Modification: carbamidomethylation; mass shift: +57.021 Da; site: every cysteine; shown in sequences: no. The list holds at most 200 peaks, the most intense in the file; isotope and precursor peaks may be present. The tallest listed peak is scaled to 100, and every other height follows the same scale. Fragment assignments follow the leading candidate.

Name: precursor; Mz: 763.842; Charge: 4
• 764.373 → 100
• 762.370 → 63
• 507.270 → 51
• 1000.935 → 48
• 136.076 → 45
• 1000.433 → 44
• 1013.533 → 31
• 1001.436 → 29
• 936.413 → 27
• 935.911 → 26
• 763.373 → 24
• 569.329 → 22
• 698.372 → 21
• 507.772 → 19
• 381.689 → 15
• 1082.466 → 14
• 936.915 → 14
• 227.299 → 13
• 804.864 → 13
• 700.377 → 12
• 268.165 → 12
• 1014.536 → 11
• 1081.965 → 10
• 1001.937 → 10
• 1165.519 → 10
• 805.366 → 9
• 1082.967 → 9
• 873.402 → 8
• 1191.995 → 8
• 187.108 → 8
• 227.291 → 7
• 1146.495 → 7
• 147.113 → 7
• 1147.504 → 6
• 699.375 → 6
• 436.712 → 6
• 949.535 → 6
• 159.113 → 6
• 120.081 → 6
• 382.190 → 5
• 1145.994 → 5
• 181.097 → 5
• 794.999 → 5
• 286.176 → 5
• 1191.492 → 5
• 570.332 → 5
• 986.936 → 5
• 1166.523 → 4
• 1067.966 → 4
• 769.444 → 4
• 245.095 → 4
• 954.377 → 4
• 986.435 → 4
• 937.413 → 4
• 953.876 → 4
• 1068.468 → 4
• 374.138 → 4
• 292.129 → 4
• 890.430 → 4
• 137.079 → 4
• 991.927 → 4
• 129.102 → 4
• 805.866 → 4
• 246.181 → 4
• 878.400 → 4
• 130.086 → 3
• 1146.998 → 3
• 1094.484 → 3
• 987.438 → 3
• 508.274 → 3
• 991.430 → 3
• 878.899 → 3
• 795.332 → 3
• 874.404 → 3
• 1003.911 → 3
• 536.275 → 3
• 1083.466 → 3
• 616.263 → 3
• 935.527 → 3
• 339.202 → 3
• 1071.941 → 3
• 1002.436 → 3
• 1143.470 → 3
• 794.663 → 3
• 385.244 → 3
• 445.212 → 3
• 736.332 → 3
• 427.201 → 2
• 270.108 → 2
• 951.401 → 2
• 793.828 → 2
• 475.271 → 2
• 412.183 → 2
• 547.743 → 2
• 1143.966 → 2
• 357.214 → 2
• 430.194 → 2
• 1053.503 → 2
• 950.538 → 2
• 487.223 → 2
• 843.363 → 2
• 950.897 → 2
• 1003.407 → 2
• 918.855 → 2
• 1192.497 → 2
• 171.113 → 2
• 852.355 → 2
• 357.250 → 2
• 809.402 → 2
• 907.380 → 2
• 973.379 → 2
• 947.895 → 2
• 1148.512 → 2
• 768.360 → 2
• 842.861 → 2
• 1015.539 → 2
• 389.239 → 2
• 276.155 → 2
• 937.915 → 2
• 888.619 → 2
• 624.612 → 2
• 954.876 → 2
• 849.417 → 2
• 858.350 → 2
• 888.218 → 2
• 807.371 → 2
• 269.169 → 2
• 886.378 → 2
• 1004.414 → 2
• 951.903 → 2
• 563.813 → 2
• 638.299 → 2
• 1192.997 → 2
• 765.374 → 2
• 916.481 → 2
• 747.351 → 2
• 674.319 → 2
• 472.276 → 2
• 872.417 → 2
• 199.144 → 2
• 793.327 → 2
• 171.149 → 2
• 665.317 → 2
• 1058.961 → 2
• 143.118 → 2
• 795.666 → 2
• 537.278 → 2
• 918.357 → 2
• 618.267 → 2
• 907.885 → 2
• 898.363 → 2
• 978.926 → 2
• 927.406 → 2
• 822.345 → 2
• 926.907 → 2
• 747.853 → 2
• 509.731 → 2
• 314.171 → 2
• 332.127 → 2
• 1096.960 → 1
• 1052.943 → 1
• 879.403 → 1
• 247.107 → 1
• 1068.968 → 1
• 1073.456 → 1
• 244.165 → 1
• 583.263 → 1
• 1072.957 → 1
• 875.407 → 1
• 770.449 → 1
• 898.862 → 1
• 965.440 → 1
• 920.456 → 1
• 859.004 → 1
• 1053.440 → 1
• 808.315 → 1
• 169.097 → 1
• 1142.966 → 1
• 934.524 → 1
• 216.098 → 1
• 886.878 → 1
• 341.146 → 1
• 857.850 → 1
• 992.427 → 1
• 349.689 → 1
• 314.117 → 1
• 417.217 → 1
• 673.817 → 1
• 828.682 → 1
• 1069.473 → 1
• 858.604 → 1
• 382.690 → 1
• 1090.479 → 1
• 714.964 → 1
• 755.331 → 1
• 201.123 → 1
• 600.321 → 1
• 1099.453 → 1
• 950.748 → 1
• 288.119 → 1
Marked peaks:
120.081: immonium F
129.102: y1-H2O+
130.086: y1-NH3+
136.076: immonium Y
137.079: immonium Y isotope
147.113: y1+
159.113: a2+
169.097: b2-H2O+
187.108: b2+
268.165: b3-H2O+
269.169: b3-H2O+ isotope
276.155: y2+
286.176: b3+
349.689: y6-CH4SO++
357.214: SVVA internal
357.250: a4+
374.138: PEM[Oxidation] internal
381.689: y6++
382.190: y6++ isotope
382.690: y6++ 2nd isotope
385.244: b4+
389.239: y3+
436.712: y7-H2O++
472.276: y4-CH4SO+
487.223: PEM[Oxidation]L internal
536.275: y4+
537.278: y4+ isotope
583.263: y9-NH3++
616.263: PEM[Oxidation]LE internal
665.317: y5+
698.372: y6-CH4SO+
699.375: y6-CH4SO+ isotope
872.417: y7-H2O+
873.402: y7-NH3+
874.404: y7-NH3+ isotope
875.407: y7-NH3+ 2nd isotope
890.430: y7+
1099.453: y18++
1142.966: y19++
1143.470: y19++ isotope
1143.966: y19++ 2nd isotope
1165.519: y9-NH3+
1166.523: y9-NH3+ isotope
1191.492: y20++
1191.995: y20++ isotope
1192.497: y20++ 2nd isotope
1192.997: y20++ 3rd isotope
First choice: VSVVANTPSGPVEAFDFDEYQPEM[Oxidation]LEK and a calcium ion in place of two protons (+37.947 Da), position not fixed by the fragments - about even

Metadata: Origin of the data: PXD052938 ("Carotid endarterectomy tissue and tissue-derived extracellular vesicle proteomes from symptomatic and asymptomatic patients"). The analysed material came from Homo sapiens. Peptides were produced with trypsin as the protease. Setup: Orbitrap Exploris 480, HCD.